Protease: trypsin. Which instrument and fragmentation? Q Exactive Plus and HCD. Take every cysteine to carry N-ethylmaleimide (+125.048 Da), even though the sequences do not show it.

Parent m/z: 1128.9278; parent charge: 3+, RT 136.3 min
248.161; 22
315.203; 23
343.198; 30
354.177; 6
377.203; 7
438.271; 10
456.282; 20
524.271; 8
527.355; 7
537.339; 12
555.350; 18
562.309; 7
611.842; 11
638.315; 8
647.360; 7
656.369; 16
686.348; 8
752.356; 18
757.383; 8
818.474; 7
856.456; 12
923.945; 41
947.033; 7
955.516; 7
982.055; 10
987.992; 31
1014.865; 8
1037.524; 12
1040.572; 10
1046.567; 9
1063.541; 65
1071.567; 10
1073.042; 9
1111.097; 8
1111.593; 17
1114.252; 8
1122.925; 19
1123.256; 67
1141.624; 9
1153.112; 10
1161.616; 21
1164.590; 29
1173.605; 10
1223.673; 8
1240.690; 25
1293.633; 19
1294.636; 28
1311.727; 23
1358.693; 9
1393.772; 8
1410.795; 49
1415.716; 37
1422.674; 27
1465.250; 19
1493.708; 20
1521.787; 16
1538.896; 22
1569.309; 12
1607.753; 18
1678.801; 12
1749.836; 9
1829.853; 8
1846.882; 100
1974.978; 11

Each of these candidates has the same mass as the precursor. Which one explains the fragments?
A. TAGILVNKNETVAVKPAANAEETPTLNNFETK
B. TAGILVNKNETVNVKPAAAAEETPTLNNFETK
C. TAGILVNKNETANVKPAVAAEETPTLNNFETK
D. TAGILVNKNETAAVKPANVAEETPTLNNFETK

Option A.

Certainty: 0.99
Fragment assignments: y(2) at 248.161, a(4) at 315.203, b(4) at 343.198, internal PAAN at 354.177, y(3) at 377.203, b(5)-H2O at 438.271, b(5) at 456.282, y(4) at 524.271, a(6) at 527.355, b(6)-H2O at 537.339, b(6) at 555.350, b(11)-H2O++ at 562.309, b(12)-H2O++ at 611.842, y(5) at 638.315, b(13)-H2O++ at 647.360, b(13)++ at 656.369, y(6) at 752.356, b(16)++ at 818.474, y(17)++ at 923.945, b(20)++ at 982.055, y(18)++ at 987.992, y(19)++ at 1037.524, b(10) at 1040.572, b(21)++ at 1046.567, y(9) at 1063.541, y(30)+++ at 1071.567, y(20)++ at 1073.042, b(22)++ at 1111.097, b(22)++ isotope at 1111.593, precursor-H2O+++ at 1122.925, precursor-NH3+++ at 1123.256, b(11) at 1141.624, b(23)-NH3++ at 1153.112, b(23)++ at 1161.616, y(10) at 1164.590, b(12)-NH3 at 1223.673, b(12) at 1240.690, y(11) at 1293.633, y(24)++ at 1294.636, b(13) at 1311.727, y(25)++ at 1358.693, b(14)-NH3 at 1393.772, b(14) at 1410.795, y(26)++ at 1415.716, y(12) at 1422.674, y(27)++ at 1465.250, y(13) at 1493.708, y(28)++ at 1521.787, b(15) at 1538.896, b(30)++ at 1569.309, y(14) at 1607.753, y(15) at 1678.801, y(16) at 1749.836, y(17)-NH3 at 1829.853, y(17) at 1846.882, y(18) at 1974.978